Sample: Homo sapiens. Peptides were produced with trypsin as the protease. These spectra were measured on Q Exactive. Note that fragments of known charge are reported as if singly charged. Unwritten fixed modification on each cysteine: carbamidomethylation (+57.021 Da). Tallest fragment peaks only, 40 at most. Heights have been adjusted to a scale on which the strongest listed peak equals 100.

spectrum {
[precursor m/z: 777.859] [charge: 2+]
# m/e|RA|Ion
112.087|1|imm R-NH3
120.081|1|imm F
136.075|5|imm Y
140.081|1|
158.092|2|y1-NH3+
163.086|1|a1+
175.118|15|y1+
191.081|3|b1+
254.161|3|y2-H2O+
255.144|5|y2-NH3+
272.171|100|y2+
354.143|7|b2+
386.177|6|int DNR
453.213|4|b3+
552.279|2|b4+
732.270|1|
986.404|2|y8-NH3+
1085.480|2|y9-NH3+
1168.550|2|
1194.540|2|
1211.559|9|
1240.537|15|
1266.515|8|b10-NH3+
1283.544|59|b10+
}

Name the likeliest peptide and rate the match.
- [Carbamyl]-FYVVACDNRDPR (85%)